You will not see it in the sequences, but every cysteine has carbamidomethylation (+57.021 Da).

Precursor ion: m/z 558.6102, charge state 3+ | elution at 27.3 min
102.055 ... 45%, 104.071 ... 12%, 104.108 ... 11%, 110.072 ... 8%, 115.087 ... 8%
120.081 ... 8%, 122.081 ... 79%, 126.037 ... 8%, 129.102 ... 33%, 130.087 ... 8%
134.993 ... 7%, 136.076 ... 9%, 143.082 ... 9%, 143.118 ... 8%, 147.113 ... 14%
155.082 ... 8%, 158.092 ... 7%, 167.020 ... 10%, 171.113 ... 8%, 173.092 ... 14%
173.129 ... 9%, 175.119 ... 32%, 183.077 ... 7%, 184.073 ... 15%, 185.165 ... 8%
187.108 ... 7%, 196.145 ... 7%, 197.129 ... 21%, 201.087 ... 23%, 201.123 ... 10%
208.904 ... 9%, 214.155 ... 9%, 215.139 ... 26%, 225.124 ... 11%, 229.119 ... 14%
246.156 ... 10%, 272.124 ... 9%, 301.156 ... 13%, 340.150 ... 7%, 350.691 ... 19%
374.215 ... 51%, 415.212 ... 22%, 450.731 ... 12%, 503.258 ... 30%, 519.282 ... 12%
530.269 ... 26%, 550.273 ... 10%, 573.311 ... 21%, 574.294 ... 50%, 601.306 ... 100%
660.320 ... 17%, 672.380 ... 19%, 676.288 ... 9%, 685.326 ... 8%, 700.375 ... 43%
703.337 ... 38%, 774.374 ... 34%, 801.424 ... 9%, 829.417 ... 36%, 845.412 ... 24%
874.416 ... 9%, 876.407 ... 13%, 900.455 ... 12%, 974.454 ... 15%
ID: no reliable match
Neutral mass: 1672.809 Da

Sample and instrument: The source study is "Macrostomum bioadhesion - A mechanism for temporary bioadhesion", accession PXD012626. Material from Macrostomum lignano was analysed. Conditions of this sample: strain: DV1. The proteins underwent trypsin digestion. Instrument and fragmentation method: Q Exactive, HCD.